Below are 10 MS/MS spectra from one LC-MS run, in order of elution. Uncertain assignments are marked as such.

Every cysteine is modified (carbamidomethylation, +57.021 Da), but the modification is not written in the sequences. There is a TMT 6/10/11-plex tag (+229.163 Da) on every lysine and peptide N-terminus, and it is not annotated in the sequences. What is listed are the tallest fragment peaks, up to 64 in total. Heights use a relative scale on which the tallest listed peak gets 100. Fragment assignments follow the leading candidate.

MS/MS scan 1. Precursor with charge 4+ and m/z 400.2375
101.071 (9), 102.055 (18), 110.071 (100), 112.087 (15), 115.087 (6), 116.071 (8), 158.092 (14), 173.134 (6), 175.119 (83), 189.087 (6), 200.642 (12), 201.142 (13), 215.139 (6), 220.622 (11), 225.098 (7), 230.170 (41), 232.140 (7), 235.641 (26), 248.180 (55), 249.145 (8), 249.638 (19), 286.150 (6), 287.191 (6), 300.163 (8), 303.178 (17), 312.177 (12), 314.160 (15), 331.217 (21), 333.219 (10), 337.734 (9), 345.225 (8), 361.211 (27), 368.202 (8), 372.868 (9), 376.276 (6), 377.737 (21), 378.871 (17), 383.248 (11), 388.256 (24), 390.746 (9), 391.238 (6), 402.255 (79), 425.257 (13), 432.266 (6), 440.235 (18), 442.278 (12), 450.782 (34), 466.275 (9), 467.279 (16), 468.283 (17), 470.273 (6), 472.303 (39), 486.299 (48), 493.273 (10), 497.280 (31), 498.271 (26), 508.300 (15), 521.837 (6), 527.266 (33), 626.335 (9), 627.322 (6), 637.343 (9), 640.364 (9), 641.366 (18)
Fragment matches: 101.071 is Q immonium, 102.055 is E immonium, 110.071 is H immonium, 112.087 is R-NH3 immonium, 158.092 is y1-NH3, 175.119 is y1, 220.622 is y3²⁺, 230.170 is whole tag, 286.150 is y2-NH3, 303.178 is y2, 337.734 is b2²⁺, 402.255 is b3²⁺, 440.235 is y3, 450.782 is b4²⁺, 486.299 is b5²⁺, 527.266 is y4, 626.335 is y5
Suggested sequence: KSEPAVSHQR with an M+1 precursor
Conf.: confident, 99%
Share of listed intensity explained: 46%; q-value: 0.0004

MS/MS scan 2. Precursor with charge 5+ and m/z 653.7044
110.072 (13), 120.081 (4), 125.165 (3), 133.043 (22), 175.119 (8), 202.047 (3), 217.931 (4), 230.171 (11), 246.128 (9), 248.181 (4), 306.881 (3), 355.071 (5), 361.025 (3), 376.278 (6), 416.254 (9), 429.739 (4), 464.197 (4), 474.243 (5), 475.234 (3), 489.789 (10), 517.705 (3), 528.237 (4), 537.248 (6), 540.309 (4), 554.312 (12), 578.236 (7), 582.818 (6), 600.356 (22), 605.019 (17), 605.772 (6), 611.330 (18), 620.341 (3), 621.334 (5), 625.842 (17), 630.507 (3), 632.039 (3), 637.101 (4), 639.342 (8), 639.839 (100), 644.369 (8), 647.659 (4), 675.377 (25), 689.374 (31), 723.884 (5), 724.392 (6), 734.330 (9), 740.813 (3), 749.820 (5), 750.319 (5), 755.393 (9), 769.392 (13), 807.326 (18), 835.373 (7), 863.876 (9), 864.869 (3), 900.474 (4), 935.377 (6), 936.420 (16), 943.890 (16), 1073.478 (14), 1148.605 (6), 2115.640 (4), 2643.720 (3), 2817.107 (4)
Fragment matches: 110.072 is H immonium, 120.081 is F immonium, 133.043 is C(cam) immonium, 175.119 is y1, 230.171 is whole tag, 416.254 is b3²⁺, 464.197 is y3, 474.243 is b2, 489.789 is b4²⁺, 528.237 is y9-H2O²⁺, 537.248 is y9²⁺, 554.312 is b5²⁺, 578.236 is y4, 582.818 is b6²⁺, 605.772 is y10²⁺, 611.330 is b7²⁺, 639.839 is b8²⁺, 689.374 is b9²⁺, 734.330 is y6, 740.813 is y12-H2O²⁺, 749.820 is y12²⁺, 750.319 is y12²⁺ isotope, 769.392 is b10²⁺, 807.326 is y13²⁺, 835.373 is y7, 863.876 is y14²⁺, 935.377 is y15-NH3²⁺, 936.420 is y8, 943.890 is y15²⁺, 1073.478 is y9
Suggested sequence: EDKFEGGGVCIDCQHHTTGVNCER with an M+1 precursor
Conf.: confident, 99%
Share of listed intensity explained: 65%; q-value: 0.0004

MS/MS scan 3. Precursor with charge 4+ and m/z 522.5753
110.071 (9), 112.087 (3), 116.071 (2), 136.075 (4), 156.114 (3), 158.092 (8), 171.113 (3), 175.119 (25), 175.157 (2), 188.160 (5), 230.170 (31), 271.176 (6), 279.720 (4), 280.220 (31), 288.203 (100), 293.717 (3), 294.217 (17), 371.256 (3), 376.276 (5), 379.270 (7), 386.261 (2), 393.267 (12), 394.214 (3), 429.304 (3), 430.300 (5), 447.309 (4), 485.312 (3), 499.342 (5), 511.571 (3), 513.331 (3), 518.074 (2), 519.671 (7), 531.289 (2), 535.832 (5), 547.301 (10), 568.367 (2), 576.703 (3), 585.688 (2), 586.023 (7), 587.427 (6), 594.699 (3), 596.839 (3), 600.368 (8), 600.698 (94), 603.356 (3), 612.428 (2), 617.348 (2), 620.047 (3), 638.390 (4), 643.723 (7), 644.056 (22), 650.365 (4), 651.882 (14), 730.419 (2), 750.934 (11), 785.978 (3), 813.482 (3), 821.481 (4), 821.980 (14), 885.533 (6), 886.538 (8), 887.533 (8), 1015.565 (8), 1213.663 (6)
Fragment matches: nothing assigned
Suggested sequence: no peptide assigned

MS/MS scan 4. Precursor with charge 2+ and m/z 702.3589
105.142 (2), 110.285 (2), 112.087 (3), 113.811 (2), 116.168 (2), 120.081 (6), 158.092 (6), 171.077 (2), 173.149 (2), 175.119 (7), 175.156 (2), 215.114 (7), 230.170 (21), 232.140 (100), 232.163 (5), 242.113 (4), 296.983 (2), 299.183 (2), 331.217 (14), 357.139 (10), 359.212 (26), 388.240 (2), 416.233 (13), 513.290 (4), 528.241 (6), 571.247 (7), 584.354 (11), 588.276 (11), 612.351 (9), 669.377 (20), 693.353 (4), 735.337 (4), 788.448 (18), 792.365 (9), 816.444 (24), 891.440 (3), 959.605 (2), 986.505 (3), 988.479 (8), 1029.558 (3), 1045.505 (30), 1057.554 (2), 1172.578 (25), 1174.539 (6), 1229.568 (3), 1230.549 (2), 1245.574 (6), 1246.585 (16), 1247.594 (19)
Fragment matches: 112.087 is R-NH3 immonium, 120.081 is F immonium, 158.092 is y1-NH3, 171.077 is internal-P[+15.9949]G, 175.119 is y1, 215.114 is y2-NH3, 230.170 is whole tag, 232.140 is y2, 242.113 is internal-P[+15.9949]GA, 331.217 is a1, 357.139 is internal-P[+15.9949]GAD, 359.212 is b1, 388.240 is a2, 416.233 is b2, 513.290 is b3, 571.247 is y6-NH3, 588.276 is y6, 612.351 is b4, 669.377 is b5, 693.353 is precursor-H2O²⁺, 735.337 is y7, 788.448 is a6, 792.365 is y8, 816.444 is b6, 891.440 is y9, 986.505 is b8, 988.479 is y10, 1029.558 is a9, 1045.505 is y11, 1057.554 is b9, 1172.578 is b10
Suggested sequence: EGPVGFP[+15.9949]GADGR
Conf.: leaning, 70%

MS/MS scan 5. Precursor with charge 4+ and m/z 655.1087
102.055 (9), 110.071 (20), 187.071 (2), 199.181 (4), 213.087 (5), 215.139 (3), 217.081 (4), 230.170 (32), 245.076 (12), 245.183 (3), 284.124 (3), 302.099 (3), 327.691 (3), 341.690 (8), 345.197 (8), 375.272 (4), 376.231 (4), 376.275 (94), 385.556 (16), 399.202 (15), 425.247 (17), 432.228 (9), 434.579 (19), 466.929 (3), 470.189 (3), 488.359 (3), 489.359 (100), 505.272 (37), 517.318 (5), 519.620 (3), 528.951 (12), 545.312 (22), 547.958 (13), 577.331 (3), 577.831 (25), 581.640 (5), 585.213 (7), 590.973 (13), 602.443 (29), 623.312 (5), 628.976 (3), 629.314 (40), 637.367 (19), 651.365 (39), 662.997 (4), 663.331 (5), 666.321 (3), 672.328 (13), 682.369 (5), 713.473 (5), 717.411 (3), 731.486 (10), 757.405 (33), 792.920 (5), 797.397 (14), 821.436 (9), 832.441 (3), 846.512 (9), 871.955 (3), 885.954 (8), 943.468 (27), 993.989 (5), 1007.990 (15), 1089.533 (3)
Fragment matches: 102.055 is E immonium, 110.071 is H immonium, 187.071 is internal-DA, 213.087 is internal-PD, 217.081 is internal-ED-CO, 230.170 is whole tag, 245.076 is internal-ED, 245.183 is y2²⁺, 284.124 is internal-PDA, 302.099 is internal-GED, 341.690 is b4²⁺, 345.197 is b1, 376.275 is y1, 385.556 is b6³⁺, 399.202 is b5²⁺, 432.228 is b2, 434.579 is b7³⁺, 466.929 is b8³⁺, 470.189 is internal-PDAGE, 489.359 is y2, 505.272 is b9³⁺, 517.318 is a3, 528.951 is b10³⁺, 545.312 is b3, 547.958 is b11³⁺, 577.831 is b6²⁺, 585.213 is internal-PDAGED, 590.973 is b12³⁺, 602.443 is y3, 629.314 is b13³⁺, 651.365 is b7²⁺, 672.328 is b14³⁺, 682.369 is b4, 713.473 is y4-H2O, 717.411 is internal-DKFP, 731.486 is y4, 757.405 is b9²⁺, 792.920 is b10²⁺, 797.397 is b5, 821.436 is b11²⁺, 846.512 is y5, 885.954 is b12²⁺, 943.468 is b13²⁺, 1007.990 is b14²⁺
Suggested sequence: DSLHDKFPDAGEDELLK with an M+1 precursor
Conf.: confident, 99%
Share of listed intensity explained: 88%; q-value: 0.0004

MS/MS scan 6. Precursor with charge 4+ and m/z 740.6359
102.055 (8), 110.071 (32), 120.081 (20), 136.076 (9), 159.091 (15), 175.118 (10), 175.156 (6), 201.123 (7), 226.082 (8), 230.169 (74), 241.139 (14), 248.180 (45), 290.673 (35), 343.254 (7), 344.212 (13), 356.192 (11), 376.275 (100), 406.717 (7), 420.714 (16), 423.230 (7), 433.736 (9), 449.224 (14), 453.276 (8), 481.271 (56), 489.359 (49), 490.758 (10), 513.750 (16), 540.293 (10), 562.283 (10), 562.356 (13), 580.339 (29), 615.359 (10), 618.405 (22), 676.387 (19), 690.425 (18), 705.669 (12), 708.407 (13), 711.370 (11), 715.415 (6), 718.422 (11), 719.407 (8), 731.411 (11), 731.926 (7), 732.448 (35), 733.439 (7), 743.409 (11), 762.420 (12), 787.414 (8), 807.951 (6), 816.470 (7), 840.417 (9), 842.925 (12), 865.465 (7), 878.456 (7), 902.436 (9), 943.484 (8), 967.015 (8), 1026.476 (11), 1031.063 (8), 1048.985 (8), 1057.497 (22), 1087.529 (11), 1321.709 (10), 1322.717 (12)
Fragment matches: 102.055 is E immonium, 110.071 is H immonium, 159.091 is W immonium, 230.169 is whole tag, 241.139 is b2²⁺, 290.673 is b3²⁺, 344.212 is b1, 356.192 is b4²⁺, 376.275 is y1, 420.714 is b5²⁺, 449.224 is b6²⁺, 453.276 is a2, 481.271 is b2, 489.359 is y2, 513.750 is b7²⁺, 562.283 is b10³⁺, 580.339 is b3, 618.405 is y3, 711.370 is b4, 715.415 is y4-NH3, 732.448 is y4, 807.951 is y10-NH3²⁺, 816.470 is y10²⁺, 840.417 is b5, 842.925 is b10²⁺, 865.465 is y11-NH3²⁺, 878.456 is b11²⁺, 967.015 is y12²⁺, 1026.476 is b7, 1048.985 is b14-NH3²⁺, 1057.497 is b14²⁺
Suggested sequence: NHVMEGEWDKAENDLNELK with an M+1 precursor
Conf.: confident, 99%
Share of listed intensity explained: 64%; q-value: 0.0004

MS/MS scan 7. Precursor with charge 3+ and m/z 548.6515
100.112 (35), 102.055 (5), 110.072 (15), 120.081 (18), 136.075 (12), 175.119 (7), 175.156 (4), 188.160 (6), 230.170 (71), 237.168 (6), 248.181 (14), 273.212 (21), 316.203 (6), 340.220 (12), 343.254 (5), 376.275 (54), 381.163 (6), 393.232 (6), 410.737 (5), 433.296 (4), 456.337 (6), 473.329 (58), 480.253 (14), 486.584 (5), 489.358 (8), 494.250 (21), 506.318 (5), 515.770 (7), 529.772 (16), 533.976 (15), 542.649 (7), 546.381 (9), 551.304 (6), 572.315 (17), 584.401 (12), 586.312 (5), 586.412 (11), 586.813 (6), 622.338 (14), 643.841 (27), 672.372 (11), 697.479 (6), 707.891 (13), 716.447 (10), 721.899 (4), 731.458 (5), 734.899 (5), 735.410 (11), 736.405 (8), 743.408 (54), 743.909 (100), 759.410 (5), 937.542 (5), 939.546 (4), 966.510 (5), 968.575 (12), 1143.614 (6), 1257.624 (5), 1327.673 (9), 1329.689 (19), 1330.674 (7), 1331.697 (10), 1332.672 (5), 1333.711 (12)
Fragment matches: 136.075 is Y immonium, 230.170 is whole tag, 237.168 is y2²⁺, 273.212 is a1, 376.275 is y1, 473.329 is y2, 542.649 is precursor-H2O³⁺, 551.304 is b3, 586.412 is y3, 622.338 is b4, 672.372 is y10²⁺
Suggested sequence: ASYALTEAIPK and a sodium ion in place of a proton (+21.982 Da), position not fixed by the fragments
Conf.: fairly confident, 90%

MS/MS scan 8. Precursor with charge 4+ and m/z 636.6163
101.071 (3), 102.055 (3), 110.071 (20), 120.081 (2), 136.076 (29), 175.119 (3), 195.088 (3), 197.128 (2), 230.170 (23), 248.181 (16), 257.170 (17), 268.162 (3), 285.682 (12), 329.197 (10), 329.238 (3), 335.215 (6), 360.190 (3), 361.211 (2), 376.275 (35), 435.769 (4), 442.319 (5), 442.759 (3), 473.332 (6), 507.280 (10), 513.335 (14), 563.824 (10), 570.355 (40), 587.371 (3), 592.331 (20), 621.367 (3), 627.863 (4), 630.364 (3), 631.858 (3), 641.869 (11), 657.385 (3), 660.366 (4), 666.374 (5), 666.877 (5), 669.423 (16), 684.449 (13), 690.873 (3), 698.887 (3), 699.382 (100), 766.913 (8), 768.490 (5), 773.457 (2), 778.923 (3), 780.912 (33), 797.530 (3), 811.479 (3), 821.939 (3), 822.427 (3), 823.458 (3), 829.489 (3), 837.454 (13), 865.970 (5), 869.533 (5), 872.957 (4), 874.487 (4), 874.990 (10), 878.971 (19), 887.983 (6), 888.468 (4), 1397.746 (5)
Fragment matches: 101.071 is Q immonium, 102.055 is E immonium, 110.071 is H immonium, 136.076 is Y immonium, 195.088 is internal-GH, 230.170 is whole tag, 257.170 is y2²⁺, 285.682 is y3²⁺, 329.197 is b4²⁺, 335.215 is y4²⁺, 376.275 is y1, 442.759 is b6²⁺, 507.280 is b7²⁺, 513.335 is y2, 563.824 is b8²⁺, 570.355 is y3, 592.331 is b9²⁺, 631.858 is precursor-H2O⁴⁺, 641.869 is b10²⁺, 657.385 is b4, 669.423 is y4, 690.873 is b11-NH3²⁺, 699.382 is b11²⁺, 768.490 is y5, 780.912 is b12²⁺, 837.454 is b13²⁺, 869.533 is y6, 878.971 is b14-H2O²⁺, 887.983 is b14²⁺, 1397.746 is b11
Suggested sequence: GRVDVQELGVDYLTVVGHK with an M+1 precursor
Conf.: confident, 99%
Share of listed intensity explained: 76%; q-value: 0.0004

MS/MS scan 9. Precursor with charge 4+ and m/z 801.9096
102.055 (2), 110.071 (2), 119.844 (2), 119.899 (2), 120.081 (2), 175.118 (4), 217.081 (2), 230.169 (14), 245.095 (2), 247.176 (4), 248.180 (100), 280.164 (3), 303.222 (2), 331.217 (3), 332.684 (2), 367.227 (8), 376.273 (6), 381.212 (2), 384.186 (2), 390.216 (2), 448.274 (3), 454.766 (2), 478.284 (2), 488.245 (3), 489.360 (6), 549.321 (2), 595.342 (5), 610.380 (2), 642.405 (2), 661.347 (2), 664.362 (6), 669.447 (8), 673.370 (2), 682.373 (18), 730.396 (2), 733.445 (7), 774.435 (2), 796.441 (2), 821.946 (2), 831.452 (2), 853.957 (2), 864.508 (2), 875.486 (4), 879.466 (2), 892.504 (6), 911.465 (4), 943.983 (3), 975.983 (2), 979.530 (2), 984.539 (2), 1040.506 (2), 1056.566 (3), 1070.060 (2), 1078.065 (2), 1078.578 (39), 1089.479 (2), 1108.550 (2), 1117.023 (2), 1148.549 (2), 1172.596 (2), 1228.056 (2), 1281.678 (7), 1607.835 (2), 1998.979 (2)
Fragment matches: 102.055 is E immonium, 120.081 is F immonium, 230.169 is whole tag, 367.227 is y4²⁺, 376.273 is y1, 448.274 is b2, 489.360 is y2, 595.342 is b3, 610.380 is y6²⁺, 664.362 is b4-H2O, 669.447 is y4-CH4SO, 682.373 is b4, 730.396 is internal-DEQK, 733.445 is y4, 796.441 is y9²⁺, 853.957 is y10²⁺, 892.504 is b6, 979.530 is b7
Suggested sequence: FAFSPLSEEEEDDEQKEPM[+15.9949]LK with an M+3 precursor
Conf.: fairly confident, 90%
Alternative assignments: FAFSPLSEEEEDDEQKEP[+15.9949]MLK with an M+3 precursor, doubtful, 5%
Same sequence; the site is what is uncertain.
Share of listed intensity explained: 29%

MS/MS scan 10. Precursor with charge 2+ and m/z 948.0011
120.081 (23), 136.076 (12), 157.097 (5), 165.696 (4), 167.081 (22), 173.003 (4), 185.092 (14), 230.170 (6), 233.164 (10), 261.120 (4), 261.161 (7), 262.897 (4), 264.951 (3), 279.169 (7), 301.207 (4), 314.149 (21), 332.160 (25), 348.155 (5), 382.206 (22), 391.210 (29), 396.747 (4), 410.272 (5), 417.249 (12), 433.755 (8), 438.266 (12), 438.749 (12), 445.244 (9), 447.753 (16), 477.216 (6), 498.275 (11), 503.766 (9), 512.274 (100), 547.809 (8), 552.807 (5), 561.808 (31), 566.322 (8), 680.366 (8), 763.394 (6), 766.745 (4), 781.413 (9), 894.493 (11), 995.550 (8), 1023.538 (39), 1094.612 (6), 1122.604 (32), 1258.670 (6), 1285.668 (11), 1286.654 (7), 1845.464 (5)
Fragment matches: 120.081 is F immonium, 136.076 is Y immonium, 157.097 is internal-PS-CO, 167.081 is internal-PS-H2O, 185.092 is internal-PS, 230.170 is whole tag, 261.120 is internal-YP, 261.161 is y2-H2O, 279.169 is y2, 301.207 is b1, 314.149 is internal-PSF-H2O, 332.160 is internal-PSF, 348.155 is internal-YPS, 410.272 is a2, 438.266 is b2, 445.244 is internal-PSFL, 503.766 is b7-NH3²⁺, 512.274 is b7²⁺, 552.807 is b8-H2O²⁺, 561.808 is b8²⁺, 566.322 is b3, 680.366 is b4, 763.394 is b5-H2O, 781.413 is b5, 894.493 is b6, 995.550 is a7, 1023.538 is b7, 1094.612 is a8, 1122.604 is b8, 1285.668 is b9
Suggested sequence: AHQNTLEVYPSFLF
Conf.: confident, 99%
Share of listed intensity explained: 72%; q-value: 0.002

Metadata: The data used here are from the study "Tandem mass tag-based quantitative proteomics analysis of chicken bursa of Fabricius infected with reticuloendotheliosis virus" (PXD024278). Organism(s): Gallus gallus. Conditions of this sample: strain: specific-pathogen-free chicken; material: bursa of Fabricius; fraction: 5. enzyme=trypsin. The mass spectrometer used was Q Exactive Plus, with HCD as the fragmentation method.